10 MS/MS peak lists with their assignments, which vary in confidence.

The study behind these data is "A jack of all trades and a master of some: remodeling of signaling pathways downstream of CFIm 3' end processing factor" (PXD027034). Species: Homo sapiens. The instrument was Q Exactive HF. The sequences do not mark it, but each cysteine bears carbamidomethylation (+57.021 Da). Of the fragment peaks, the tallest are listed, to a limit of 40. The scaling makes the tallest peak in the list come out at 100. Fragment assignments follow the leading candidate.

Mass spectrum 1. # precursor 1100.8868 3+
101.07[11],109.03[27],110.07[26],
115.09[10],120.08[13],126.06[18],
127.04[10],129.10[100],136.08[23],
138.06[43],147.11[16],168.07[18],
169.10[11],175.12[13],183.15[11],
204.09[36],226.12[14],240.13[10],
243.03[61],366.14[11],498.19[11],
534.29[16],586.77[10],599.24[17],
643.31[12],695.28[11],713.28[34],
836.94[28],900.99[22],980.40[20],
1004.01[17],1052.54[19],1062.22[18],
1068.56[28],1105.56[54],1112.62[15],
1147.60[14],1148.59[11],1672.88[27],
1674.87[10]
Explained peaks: none made
Possible identities: none found
Precursor neutral mass: 3299.639 Da

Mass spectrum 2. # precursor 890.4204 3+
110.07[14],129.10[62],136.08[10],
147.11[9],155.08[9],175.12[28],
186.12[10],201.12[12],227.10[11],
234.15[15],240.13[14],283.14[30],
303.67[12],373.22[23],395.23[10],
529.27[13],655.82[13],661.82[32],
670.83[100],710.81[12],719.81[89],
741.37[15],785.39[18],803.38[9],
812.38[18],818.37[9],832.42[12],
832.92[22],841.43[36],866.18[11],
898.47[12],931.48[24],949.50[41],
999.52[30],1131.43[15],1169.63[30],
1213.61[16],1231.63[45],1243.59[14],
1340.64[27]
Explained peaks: none made
Possible identities: none found
Precursor neutral mass: 2668.239 Da

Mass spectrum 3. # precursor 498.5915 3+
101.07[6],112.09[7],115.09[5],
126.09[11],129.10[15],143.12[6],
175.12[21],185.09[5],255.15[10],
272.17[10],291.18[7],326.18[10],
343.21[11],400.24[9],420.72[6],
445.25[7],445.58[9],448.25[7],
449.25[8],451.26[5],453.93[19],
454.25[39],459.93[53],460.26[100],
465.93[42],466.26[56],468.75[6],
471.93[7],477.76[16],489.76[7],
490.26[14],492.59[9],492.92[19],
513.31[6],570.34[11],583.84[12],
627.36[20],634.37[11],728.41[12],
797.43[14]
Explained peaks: none made
Possible identities: unidentified
Precursor neutral mass: 1492.753 Da

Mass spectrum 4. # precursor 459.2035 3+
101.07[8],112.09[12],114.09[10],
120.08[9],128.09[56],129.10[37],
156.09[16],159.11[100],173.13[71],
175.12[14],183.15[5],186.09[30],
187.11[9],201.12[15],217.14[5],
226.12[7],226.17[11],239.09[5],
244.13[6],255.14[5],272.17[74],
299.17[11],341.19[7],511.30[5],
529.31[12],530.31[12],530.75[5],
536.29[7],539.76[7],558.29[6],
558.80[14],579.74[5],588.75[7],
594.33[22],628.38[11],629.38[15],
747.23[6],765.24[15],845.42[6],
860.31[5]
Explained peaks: none made
Possible identities: none found
Precursor neutral mass: 1374.589 Da

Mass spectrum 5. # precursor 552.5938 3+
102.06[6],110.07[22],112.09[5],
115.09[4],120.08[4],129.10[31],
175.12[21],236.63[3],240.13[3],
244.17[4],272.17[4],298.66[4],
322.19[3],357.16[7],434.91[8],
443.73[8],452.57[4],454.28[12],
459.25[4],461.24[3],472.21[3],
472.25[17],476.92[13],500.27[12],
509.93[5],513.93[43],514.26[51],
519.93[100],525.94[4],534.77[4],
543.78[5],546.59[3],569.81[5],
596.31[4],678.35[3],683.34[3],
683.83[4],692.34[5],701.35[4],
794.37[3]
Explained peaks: none made
Possible identities: none found
Precursor neutral mass: 1654.760 Da

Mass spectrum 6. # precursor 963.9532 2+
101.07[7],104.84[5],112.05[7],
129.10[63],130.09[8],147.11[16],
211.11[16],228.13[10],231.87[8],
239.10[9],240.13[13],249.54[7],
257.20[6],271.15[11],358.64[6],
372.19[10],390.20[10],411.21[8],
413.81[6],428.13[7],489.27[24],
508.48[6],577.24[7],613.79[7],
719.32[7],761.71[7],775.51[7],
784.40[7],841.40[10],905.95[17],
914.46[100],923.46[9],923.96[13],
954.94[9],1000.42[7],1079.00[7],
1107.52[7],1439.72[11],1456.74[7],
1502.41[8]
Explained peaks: none made
Possible identities: no confident match
Precursor neutral mass: 1925.892 Da

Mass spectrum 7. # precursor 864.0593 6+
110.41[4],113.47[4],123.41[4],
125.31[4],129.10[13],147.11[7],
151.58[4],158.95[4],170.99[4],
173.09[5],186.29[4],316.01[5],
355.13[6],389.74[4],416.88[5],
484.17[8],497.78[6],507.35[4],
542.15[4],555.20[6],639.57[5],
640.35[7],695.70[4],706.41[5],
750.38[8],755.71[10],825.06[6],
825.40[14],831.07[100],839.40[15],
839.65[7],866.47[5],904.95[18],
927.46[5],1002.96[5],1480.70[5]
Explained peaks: none made
Possible identities: not identified
Precursor neutral mass: 5178.312 Da

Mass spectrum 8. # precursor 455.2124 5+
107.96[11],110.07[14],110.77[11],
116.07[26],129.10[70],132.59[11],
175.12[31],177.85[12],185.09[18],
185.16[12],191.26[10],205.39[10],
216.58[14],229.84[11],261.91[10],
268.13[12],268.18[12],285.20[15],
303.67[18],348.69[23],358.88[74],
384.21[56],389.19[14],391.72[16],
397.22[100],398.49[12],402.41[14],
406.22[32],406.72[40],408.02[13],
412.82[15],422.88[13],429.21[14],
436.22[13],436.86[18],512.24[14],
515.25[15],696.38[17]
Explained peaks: none made
Possible identities: no reliable match
Precursor neutral mass: 2271.026 Da

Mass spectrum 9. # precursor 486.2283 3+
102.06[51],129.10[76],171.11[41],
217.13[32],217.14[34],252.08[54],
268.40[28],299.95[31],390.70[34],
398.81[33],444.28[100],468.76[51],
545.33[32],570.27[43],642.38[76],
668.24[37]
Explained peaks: none made
Possible identities: not identified
Precursor neutral mass: 1455.663 Da

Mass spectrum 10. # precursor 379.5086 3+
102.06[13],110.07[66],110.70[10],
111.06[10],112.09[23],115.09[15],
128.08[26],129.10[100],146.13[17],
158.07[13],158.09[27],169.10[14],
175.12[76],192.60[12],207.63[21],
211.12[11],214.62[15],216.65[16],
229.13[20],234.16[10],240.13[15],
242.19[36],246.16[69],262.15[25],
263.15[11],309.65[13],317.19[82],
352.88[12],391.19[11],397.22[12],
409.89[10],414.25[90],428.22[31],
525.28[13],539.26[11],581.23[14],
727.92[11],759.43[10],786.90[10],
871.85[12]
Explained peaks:
175.12  y(1) +R
262.15  y(2) +S
229.13  b(4)²⁺
158.09  y(1)-NH3
428.22  y(4)-H3PO4
214.62  y(4)-H3PO4²⁺
525.28  y(5)-H3PO4
263.15  y(5)-H3PO4²⁺
102.06  imm. E
112.09  imm. R-NH3
Possible identities:
1. QEKAGPS[Phospho]PSR | 95%
Mods: phosphorylation on S7; Formula: C43H74N15O19P; Mass error: +1.5 ppm; Precursor neutral mass: 1135.504 Da